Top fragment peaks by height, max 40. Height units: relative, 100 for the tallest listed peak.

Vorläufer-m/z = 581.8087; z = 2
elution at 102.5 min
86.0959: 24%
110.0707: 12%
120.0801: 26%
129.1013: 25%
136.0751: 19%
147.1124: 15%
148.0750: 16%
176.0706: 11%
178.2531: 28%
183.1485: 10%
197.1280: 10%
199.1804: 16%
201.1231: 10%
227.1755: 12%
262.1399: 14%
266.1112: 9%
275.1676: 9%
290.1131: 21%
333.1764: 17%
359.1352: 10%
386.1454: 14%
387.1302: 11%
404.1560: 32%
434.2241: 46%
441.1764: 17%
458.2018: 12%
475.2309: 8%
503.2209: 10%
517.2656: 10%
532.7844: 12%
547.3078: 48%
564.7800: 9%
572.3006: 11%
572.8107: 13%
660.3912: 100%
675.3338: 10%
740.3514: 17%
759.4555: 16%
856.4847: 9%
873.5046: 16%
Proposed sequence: [Formyl]-FNNVLLTADK
How sure: 0.85
Lower-ranked matches: anything else (confidence 0.15)
Modifications: formylation on the N-terminus
Formula: C52H83N13O17
Theoretical neutral mass: 1161.6030 Da
Share of listed intensity explained: 68%
Bonds covered: 9 of 9
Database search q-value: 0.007
Order taken from the database: none
Assignments: 147.1124 (y1+); 262.1399 (y2+); 333.1764 (y3+); 434.2241 (y4+); 547.3078 (y5+); 660.3912 (y6+); 759.4555 (y7+); 873.5046 (y8+); 176.0706 (b1+); 290.1131 (b2+); 404.1560 (b3+); 503.2209 (b4+); 129.1013 (y1-H2O+); 386.1454 (b3-H2O+); 387.1302 (b3-NH3+); 148.0750 (a1+); 475.2309 (a4+); 199.1804 (internal LL-CO); 227.1755 (internal LL); 86.0959 (imm L/I); 120.0801 (imm F)

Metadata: The sample: organism: Saccharomyces cerevisiae. Peptides were generated by digestion with trypsin. Fragment ions were generated by HCD.